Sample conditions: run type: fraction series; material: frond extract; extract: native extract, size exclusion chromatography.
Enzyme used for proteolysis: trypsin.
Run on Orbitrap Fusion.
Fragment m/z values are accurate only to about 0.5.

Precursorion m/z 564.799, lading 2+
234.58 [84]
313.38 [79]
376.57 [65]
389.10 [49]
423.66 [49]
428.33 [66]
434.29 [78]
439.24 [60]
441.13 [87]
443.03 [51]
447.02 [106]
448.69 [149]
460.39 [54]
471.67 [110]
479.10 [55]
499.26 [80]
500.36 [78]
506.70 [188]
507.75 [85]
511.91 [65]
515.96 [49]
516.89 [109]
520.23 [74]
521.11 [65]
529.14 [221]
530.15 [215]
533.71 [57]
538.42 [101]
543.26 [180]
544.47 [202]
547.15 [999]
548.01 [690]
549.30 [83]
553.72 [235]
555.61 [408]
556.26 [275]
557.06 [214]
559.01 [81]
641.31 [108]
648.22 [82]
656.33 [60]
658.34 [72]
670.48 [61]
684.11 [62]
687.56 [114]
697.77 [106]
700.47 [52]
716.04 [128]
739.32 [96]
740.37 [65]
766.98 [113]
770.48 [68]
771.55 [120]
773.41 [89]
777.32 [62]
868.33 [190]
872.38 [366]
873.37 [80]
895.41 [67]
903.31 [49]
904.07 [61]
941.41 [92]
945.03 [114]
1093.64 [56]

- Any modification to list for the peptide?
  No modifications to list.

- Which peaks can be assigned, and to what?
  y3 389.10; precursor-H2O++ 555.61; b7 641.31; y6 656.33; y7 771.55; y8 872.38; y8 M+1 873.37

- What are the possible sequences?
  #1 ANATDPAVLEK | 0.98

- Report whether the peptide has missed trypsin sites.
  None.

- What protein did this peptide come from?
  Protein THYLAKOID FORMATION1, chloroplastic (KP509_33G011500, A0A8T2QP39), residues 224 to 234.

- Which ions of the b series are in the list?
  b7.